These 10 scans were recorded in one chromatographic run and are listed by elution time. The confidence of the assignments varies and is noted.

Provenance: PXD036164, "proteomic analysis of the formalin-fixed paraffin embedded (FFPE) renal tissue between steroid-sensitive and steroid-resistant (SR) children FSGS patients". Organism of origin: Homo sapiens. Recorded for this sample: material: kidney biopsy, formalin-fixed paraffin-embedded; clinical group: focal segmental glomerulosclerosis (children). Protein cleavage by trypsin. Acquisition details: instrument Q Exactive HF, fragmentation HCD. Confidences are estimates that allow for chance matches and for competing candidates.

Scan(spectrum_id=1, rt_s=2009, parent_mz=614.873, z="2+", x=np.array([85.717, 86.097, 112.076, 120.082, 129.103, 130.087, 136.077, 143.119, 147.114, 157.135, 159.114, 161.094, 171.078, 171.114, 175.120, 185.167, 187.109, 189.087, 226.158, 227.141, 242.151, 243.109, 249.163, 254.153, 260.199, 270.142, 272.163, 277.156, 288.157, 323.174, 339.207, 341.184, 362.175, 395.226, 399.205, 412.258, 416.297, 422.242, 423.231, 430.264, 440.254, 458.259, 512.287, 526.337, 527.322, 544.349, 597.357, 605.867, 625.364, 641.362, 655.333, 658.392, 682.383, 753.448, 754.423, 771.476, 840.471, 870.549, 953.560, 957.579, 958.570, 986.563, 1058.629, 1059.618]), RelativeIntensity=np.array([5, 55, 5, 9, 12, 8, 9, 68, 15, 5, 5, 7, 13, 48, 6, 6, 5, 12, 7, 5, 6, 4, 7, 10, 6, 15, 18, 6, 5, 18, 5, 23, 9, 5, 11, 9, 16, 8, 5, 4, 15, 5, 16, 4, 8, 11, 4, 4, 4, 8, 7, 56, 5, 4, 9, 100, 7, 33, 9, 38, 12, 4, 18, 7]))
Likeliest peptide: GLTSVINQK[Formyl]LK 0.90
Order not shown by the fragments: G1-L2, Q8-K9
Fragment assignments: L/I immonium (86.097) | y1-H2O (129.103) | y1-NH3 (130.087) | a2 (143.119) | y1 (147.114) | internal SV-CO (159.114) | internal TS-CO (161.094) | internal TS-H2O (171.078) | b2 (171.114) | internal SV (187.109) | internal TS (189.087) | internal NQ (243.109) | b3-H2O (254.153) | y2 (260.199) | b3 (272.163) | internal TSV (288.157) | b4-H2O (341.184) | b5-H2O (440.254) | internal INQK[Formyl] (512.287) | y4-H2O (526.337) | y4-NH3 (527.322) | y4 (544.349) | precursor-H2O++ (605.867) | y5-NH3 (641.362) | y5 (658.392) | y6 (771.476) | y7 (870.549) | y8 (957.579) | y9 (1058.629)

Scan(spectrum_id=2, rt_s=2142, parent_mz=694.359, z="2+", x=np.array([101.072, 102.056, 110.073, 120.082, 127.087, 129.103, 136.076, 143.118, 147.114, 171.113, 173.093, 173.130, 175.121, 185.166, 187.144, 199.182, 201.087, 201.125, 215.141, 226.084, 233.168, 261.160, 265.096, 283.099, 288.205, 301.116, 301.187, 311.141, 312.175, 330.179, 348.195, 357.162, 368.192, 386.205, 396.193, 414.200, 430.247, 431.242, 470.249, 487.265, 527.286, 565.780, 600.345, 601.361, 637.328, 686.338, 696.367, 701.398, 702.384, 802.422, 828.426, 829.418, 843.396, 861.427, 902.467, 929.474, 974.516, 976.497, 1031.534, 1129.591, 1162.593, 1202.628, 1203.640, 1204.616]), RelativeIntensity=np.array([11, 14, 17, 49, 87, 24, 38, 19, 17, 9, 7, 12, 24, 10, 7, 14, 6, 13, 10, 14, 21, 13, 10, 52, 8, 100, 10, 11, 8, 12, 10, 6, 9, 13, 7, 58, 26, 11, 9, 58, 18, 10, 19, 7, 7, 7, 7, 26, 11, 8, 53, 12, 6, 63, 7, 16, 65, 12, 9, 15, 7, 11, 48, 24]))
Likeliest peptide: [Formyl]-NTGIIC[Carbamidomethyl]TIGPASR 0.85
Order not shown by the fragments: N1-G3, P10-S12
Fragment assignments: internal GI-CO (143.118) | internal GI (171.113) | y1 (175.121) | internal TI-CO (187.144) | internal TI (215.141) | b2-H2O (226.084) | b3 (301.116) | a4 (386.205) | b4-H2O (396.193) | b4 (414.200) | y4 (430.247) | y5 (487.265) | b5 (527.286) | y6 (600.345) | y7 (701.398) | y8 (861.427) | y9 (974.516)

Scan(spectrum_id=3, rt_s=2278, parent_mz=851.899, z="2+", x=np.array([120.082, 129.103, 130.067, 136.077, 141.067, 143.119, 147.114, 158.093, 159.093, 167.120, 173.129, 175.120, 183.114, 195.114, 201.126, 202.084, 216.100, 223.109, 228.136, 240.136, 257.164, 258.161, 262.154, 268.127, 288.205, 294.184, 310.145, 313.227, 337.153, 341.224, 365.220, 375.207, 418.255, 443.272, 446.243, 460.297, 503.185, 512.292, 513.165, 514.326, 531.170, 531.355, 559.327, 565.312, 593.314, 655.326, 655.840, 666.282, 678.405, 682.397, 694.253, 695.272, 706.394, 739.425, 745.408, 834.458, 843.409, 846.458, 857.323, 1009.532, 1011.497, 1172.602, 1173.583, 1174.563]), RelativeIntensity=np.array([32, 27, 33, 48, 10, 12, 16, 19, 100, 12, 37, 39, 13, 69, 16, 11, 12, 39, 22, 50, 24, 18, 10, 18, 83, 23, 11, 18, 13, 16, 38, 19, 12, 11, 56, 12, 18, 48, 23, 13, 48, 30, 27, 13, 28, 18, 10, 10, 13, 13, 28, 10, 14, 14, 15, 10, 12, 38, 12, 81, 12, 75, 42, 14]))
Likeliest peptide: DYS[Formyl]HYYTTIQDLR 0.25; alternatively [Formyl]-DYSHYYTTIQDLR 0.15
Fragment assignments for the leading candidate: Y immonium (136.077) | y1-NH3 (158.093) | y1 (175.120) | y2 (288.205) | b4-H2O (513.165) | y10++ (655.326) | b5 (694.253) | y6 (745.408) | y7 (846.458) | b6 (857.323) | y8 (1009.532) | y9 (1172.602)

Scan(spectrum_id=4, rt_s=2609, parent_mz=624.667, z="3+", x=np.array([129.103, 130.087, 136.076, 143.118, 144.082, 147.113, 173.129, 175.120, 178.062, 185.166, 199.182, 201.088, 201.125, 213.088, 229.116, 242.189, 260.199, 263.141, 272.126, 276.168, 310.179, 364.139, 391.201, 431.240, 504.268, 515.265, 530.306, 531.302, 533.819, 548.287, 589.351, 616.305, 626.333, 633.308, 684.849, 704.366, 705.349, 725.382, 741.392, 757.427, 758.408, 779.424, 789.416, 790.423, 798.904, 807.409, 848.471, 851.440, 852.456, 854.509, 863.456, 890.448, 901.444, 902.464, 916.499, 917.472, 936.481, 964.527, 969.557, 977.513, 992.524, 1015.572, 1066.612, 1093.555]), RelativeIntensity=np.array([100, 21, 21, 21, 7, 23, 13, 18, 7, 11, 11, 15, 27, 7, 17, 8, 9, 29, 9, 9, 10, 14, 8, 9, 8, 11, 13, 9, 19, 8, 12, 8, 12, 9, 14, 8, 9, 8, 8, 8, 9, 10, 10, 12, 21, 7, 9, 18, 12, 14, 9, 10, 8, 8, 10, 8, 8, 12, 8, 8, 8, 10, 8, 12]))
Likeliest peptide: FKDIFQEIFDK[Methyl]HYK 0.85
Order not shown by the fragments: F1-K2, F5-Q6, K11-H12
Fragment assignments: y1-H2O (129.103) | y1-NH3 (130.087) | Y immonium (136.076) | y1 (147.113) | b2 (276.168) | y2 (310.179) | b3 (391.201) | y4 (589.351) | b10-H2O++ (633.308) | y10++ (684.849) | y5 (704.366) | y11++ (741.392) | b6 (779.424) | y12++ (798.904) | y6 (851.440) | b7-H2O (890.448) | precursor++ (936.481) | y7 (964.527) | y8 (1093.555)

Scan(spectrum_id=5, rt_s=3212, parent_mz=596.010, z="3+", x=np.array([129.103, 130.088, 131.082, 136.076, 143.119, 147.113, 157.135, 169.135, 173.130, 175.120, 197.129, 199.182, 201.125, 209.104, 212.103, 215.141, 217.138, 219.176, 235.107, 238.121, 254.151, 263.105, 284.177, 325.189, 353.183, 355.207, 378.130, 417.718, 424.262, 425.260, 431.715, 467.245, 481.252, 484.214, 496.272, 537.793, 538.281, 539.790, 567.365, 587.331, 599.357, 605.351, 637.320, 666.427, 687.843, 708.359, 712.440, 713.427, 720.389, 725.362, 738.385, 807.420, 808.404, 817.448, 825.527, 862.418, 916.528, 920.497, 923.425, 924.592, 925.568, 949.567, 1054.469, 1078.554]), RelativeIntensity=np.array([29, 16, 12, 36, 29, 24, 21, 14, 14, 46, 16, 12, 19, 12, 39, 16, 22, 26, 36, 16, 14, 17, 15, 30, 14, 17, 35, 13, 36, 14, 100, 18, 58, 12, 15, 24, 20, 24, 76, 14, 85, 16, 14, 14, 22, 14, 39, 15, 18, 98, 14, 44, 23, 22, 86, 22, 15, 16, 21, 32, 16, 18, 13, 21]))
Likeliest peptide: [Formyl]-RPDSLQHVLLPVLDR 0.55; alternatively RPDS[Formyl]LQHVLLPVLDR 0.10
Fragment assignments for the leading candidate: y1 (175.120) | b7++ (431.715) | b8++ (481.252) | b4 (484.214) | b9++ (537.793) | y5 (599.357) | y6 (712.440) | b6 (725.362) | y7 (825.527) | b7 (862.418) | y8 (924.592)

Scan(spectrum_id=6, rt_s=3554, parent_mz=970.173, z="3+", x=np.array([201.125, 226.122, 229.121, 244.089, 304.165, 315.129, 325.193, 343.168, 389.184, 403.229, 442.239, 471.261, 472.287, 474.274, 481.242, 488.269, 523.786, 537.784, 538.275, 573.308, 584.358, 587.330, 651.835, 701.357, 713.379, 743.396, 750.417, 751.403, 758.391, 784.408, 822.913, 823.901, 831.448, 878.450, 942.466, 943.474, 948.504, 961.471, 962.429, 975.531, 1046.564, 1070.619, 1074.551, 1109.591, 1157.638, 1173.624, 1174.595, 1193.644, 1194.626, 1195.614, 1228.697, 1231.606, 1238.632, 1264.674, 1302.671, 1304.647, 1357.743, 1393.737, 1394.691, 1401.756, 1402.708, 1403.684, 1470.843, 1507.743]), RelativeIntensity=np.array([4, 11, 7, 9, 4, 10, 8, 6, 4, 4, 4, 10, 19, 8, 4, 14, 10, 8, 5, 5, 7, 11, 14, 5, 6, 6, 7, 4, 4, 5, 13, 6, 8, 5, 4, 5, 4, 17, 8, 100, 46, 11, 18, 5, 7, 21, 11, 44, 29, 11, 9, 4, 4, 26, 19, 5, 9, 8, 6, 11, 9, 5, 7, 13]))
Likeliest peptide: AGLSLK[Methyl]DM[Oxidation]DLVEVNEAFAPQYLAVER 0.50; alternatively AGLSLKD[Methyl]M[Oxidation]DLVEVNEAFAPQYLAVER 0.15; alternatively AGLSLKDM[Oxidation]D[Methyl]LVEVNEAFAPQYLAVER 0.15
Fragment assignments for the leading candidate: internal LS (201.125) | y4-NH3++ (229.121) | y2 (304.165) | internal NEA (315.129) | internal PQY (389.184) | y3 (403.229) | y4 (474.274) | b9++ (481.242) | y8++ (488.269) | y9++ (523.786) | b10++ (537.784) | internal PQYLA (573.308) | b12++ (651.835) | b13++ (701.357) | y6 (750.417) | b14++ (758.391) | b15++ (822.913) | b9-H2O (943.474) | b9 (961.471) | y8 (975.531) | y9 (1046.564) | b10 (1074.551) | b11 (1173.624) | y10 (1193.644) | y11 (1264.674) | b12 (1302.671) | y12 (1393.737) | b13 (1401.756) | y13 (1507.743)

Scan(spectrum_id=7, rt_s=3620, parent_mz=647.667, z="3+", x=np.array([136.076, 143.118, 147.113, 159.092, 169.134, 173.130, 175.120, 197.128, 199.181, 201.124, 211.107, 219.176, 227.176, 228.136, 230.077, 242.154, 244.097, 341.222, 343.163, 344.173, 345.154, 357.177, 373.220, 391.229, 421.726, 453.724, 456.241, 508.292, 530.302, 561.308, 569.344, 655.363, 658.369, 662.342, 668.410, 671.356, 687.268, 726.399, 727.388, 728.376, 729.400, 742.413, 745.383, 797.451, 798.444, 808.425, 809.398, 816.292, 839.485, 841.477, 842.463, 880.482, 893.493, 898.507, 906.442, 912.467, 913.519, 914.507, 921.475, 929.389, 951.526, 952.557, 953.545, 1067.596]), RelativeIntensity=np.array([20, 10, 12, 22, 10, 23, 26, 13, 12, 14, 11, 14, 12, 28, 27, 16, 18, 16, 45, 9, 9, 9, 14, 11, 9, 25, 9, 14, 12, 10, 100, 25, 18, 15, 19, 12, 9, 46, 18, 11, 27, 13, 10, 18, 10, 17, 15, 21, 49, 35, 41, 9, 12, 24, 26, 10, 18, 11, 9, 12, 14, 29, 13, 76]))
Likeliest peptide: NEE[Carbamidomethyl]DAAELVALAQAVNAR 0.15; alternatively [Carbamidomethyl]-NEEDAAELVALAQAVNAR 0.10; alternatively NEED[Carbamidomethyl]AAELVALAQAVNAR 0.10
Fragment assignments for the leading candidate: y1 (175.120) | b2 (244.097) | y5 (530.302) | y6 (658.369) | b6 (687.268) | y7 (729.400) | b7 (816.292) | y9 (913.519) | b8 (929.389)

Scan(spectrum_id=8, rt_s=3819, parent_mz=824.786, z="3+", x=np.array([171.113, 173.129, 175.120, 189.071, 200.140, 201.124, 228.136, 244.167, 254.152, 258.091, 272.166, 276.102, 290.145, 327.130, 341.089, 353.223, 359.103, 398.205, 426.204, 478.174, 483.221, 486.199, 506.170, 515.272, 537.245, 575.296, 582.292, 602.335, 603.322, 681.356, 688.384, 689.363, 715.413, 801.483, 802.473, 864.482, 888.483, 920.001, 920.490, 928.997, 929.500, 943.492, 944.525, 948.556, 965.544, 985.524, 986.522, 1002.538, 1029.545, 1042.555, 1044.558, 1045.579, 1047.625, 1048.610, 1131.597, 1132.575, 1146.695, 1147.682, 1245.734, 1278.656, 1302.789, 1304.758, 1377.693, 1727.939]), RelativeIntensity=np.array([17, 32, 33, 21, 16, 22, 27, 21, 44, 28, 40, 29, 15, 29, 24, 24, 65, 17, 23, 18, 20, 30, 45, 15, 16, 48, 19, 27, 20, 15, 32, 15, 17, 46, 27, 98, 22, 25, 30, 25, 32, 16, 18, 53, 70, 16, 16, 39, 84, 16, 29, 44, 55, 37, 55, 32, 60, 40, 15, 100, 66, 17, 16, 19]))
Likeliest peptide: none found

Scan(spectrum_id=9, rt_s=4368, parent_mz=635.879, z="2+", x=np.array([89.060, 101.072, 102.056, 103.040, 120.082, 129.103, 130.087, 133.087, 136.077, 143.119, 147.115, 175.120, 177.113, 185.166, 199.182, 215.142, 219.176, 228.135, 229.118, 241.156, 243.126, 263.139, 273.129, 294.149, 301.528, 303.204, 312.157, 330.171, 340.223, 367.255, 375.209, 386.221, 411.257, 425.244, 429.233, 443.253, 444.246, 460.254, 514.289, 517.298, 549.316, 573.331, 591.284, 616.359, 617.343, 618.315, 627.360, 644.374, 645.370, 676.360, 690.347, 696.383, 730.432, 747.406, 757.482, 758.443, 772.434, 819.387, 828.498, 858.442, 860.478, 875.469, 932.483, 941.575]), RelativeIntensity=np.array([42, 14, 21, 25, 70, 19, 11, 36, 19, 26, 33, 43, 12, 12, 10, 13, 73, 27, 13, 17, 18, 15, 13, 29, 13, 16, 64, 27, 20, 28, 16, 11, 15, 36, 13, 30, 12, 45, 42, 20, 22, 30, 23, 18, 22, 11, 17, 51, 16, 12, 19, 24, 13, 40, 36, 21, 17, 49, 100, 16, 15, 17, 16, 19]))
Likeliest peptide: [Formyl]-LSTIALALGVER 0.90
Order not shown by the fragments: L1-S2, G9-E11
Fragment assignments: E immonium (102.056) | y1 (175.120) | b2 (229.118) | b3-H2O (312.157) | b3 (330.171) | b4-H2O (425.244) | b4 (443.253) | y4 (460.254) | b5 (514.289) | y5 (573.331) | b6 (627.360) | y6 (644.374) | y8 (828.498) | y9 (941.575)

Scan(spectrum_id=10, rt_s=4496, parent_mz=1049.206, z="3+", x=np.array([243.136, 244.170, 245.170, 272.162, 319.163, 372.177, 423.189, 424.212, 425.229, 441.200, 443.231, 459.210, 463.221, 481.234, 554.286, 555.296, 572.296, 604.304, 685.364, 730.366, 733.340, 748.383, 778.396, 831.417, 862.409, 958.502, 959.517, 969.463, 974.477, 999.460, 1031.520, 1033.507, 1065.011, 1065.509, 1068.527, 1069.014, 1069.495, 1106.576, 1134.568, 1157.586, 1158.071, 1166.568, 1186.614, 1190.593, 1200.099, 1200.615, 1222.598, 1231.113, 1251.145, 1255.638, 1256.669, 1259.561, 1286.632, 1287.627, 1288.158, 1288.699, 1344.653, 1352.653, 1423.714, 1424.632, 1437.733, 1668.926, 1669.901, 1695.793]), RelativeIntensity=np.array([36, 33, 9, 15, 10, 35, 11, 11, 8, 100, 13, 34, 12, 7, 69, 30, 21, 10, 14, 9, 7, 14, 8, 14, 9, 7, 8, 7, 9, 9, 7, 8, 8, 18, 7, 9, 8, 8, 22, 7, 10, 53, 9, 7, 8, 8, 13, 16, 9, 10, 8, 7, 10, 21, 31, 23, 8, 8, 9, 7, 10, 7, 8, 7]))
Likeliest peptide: [Formyl]-TIESILEPVAQQISHLVIM[Oxidation]HEEGEVDGK 0.40
Fragment assignments: b2 (243.136) | y3 (319.163) | b3 (372.177) | b4-H2O (441.200) | b4 (459.210) | b5-H2O (554.286) | b5 (572.296) | y6 (604.304) | y7 (733.340) | y19++ (1068.527) | y21-H2O++ (1157.586) | y21-NH3++ (1158.071) | y21++ (1166.568) | y22-NH3++ (1222.598) | y22++ (1231.113) | y11 (1259.561) | y15 (1695.793)